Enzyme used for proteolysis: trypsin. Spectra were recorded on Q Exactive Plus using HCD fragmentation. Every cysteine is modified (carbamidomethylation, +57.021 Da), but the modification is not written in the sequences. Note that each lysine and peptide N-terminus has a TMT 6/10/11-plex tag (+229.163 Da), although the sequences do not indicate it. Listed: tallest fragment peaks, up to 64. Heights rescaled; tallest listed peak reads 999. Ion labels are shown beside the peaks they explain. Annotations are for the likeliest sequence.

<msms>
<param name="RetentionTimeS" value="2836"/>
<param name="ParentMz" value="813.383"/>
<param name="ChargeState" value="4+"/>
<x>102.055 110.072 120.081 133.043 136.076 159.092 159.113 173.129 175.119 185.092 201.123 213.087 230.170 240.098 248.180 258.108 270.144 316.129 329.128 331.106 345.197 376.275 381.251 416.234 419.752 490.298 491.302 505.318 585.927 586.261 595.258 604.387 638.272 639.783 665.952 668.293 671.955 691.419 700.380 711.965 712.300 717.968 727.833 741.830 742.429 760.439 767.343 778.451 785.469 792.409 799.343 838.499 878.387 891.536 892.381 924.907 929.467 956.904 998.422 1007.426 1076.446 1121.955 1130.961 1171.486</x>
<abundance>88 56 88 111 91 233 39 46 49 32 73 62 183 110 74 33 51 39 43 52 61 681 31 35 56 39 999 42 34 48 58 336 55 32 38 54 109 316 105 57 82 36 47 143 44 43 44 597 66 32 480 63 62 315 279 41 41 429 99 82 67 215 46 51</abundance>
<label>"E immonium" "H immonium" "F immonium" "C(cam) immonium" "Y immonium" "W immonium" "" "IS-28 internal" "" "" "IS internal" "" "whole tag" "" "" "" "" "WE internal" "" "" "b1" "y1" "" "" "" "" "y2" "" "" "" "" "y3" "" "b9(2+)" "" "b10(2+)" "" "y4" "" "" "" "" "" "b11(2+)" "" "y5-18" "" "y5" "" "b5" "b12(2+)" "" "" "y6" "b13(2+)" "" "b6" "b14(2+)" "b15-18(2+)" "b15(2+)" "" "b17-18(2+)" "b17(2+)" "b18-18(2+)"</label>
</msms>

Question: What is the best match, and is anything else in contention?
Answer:
1) DIGYNHSDM(+15.99)GFDWETCSVISSIDK [very strong]